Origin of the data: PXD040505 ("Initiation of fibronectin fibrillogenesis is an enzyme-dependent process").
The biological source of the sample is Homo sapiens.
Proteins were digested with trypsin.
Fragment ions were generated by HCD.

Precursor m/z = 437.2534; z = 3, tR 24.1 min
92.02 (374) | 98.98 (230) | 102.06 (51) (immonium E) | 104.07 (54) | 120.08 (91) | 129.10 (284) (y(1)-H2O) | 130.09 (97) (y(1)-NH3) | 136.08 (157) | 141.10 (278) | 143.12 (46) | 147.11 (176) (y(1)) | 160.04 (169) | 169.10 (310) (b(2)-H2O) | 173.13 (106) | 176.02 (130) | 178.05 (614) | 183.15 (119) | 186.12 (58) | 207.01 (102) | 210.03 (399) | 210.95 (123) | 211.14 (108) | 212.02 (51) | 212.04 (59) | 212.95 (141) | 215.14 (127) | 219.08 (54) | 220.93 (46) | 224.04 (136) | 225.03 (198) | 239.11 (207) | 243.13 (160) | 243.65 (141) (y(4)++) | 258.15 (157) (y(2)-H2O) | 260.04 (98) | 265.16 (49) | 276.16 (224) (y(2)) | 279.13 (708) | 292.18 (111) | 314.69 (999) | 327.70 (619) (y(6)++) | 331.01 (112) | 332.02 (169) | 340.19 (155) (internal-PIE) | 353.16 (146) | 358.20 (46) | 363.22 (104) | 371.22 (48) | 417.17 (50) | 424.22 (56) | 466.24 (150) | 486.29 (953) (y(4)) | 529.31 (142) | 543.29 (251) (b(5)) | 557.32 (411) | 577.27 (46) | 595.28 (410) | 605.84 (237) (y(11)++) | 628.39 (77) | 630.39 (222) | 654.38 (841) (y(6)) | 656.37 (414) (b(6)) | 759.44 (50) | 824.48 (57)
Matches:
* VSNK[+57.0215]GLPAPIEK (prob. 70%)
Precursor neutral mass: 1308.738 Da